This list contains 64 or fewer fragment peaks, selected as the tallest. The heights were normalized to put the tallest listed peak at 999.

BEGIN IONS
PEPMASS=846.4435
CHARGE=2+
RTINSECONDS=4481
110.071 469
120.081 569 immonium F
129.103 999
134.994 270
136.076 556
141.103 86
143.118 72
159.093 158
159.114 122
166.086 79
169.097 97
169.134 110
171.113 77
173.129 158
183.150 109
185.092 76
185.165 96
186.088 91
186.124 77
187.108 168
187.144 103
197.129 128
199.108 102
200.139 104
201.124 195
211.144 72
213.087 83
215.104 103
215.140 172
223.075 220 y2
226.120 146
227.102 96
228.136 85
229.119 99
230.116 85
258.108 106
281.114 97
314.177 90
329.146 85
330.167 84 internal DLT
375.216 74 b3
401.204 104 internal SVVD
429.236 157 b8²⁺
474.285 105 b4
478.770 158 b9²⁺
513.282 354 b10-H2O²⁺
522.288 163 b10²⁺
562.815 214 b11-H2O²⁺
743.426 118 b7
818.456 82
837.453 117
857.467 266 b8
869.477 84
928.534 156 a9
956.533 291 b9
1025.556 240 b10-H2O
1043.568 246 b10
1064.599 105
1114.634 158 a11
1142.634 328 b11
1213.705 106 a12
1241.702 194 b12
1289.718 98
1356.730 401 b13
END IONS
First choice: AFRVPTANVSVVDLTC (firm)
Modifications: none
Precursor mass error: +0.7 ppm
Share of listed intensity explained: 43%
Cleavages seen: 10 of 15
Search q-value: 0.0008
From protein: Glyceraldehyde-3-phosphate dehydrogenase (GAPDH, P04406)
Location: 232-247
Organism: Homo sapiens
Observed mass: 1690.872 Da

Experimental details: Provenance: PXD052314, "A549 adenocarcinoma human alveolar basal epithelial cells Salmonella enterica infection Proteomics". Organisms in this study: Escherichia coli and Homo sapiens. Recorded for this sample: strain: A549; material: cells. The workflow contained no protease digestion step. How were the spectra acquired? On Orbitrap Exploris 480, using HCD.